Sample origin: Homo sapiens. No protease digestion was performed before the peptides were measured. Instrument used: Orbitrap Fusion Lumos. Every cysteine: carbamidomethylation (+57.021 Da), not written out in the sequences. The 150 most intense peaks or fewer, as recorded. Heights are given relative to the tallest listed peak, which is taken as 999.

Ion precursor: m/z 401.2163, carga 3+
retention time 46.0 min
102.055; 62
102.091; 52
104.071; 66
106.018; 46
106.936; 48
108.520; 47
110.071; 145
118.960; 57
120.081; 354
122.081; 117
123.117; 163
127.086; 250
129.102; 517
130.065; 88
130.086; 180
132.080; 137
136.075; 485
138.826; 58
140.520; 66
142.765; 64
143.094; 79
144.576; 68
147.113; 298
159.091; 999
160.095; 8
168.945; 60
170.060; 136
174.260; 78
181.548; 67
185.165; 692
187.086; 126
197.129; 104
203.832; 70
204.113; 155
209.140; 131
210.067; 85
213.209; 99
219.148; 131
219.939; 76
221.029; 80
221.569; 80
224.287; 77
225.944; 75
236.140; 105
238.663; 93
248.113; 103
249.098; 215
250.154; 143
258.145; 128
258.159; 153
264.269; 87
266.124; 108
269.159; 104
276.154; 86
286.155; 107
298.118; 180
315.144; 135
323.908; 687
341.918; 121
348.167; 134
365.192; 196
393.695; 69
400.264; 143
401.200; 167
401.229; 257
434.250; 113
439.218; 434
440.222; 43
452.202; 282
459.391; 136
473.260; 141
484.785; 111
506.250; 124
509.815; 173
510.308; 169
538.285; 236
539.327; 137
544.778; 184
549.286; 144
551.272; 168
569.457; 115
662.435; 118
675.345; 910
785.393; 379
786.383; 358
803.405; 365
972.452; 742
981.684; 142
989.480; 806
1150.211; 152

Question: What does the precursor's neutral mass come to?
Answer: Take the m/z, subtract 1.00728, multiply what remains by 3, and you get 1200.627 Da.

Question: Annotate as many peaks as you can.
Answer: y1 +K at 147.113, y2 +E at 276.154, y3 +Y at 439.218, y4 +V at 538.285, y5 +H at 675.345, y6 +Q at 803.405, y7 +W at 989.480, y8^2+ +V at 544.778, y1-H2O at 129.102, y1-NH3 at 130.086, y2-H2O at 258.145, y6-H2O at 785.393, y6-NH3 at 786.383, y6-NH3^2+ at 393.695, y7-NH3 at 972.452, a2 at 185.165, internal VW-CO at 258.159, internal QH at 266.124, internal VW at 286.155, internal WQ at 315.144, internal QHV at 365.192, internal WQH at 452.202, internal VWQH at 551.272, immonium E at 102.055, immonium H at 110.071, immonium Y at 136.075, immonium W at 159.091, immonium W isotope at 160.095, y3 isotope at 440.222

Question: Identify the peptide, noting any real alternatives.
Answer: IVWQHVYEK
Chance of being right: 99%

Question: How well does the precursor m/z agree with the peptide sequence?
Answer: -1.7 ppm, based on a calculated m/z of 401.2170.